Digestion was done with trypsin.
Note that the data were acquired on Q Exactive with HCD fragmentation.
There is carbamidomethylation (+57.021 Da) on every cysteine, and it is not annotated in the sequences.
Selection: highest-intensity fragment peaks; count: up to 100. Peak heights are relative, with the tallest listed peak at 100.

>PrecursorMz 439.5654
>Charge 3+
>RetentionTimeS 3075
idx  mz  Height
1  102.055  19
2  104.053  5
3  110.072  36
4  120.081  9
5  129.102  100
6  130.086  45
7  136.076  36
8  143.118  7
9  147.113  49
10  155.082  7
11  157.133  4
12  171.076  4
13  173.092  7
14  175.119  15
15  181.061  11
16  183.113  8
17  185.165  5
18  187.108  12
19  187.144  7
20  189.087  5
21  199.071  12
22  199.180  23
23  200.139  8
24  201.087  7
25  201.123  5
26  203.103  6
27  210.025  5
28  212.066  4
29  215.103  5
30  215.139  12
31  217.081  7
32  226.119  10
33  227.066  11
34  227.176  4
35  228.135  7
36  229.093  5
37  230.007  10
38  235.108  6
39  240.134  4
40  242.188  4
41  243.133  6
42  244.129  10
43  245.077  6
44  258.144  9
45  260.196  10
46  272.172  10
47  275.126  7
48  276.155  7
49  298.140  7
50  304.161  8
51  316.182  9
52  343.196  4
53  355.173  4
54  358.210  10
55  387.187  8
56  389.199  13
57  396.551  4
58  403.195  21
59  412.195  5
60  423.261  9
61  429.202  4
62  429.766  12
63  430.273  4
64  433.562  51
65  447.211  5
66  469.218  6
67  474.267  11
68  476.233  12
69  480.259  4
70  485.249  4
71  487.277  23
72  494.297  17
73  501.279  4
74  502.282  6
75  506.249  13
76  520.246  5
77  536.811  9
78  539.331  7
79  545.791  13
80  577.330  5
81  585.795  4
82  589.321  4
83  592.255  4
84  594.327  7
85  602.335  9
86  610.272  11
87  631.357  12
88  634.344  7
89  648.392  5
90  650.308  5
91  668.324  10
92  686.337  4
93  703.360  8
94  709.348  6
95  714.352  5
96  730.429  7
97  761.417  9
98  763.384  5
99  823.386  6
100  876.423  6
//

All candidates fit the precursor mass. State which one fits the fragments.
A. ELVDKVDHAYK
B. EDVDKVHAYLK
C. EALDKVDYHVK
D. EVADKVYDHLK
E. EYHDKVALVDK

B, peptide EDVDKVHAYLK. For the b and y ions, the match counts are 4 for A, 16 for B, 5 for C, 4 for D and 3 for E.

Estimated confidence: high, 99%
What each peak is: 147.113 = y1, 260.196 = y2, 423.261 = y3, 494.297 = y4, 631.357 = y5, 316.182 = y5(2+), 730.429 = y6, 429.766 = y7(2+), 487.277 = y8(2+), 536.811 = y9(2+), 358.210 = y9(3+), 594.327 = y10(2+), 396.551 = y10(3+), 245.077 = b2, 686.337 = b6, 823.386 = b7, 412.195 = b7(2+), 585.795 = b10(2+), 129.102 = y1-18, 130.086 = y1-17, 242.188 = y2-18, 227.066 = b2-18, 668.324 = b6-18, 403.195 = b7-18(2+), 876.423 = b8-18, 520.246 = b9-18(2+), 102.055 = a1, 217.081 = a2, 433.562 = precursor-18(3+), 187.108 = int(DV-28), 215.103 = int(DV), 235.108 = int(AY), 244.129 = int(DK), 343.196 = int(VDK), 480.259 = int(DKVH), 485.249 = int(HAYL), 110.072 = immonium H, 136.076 = immonium Y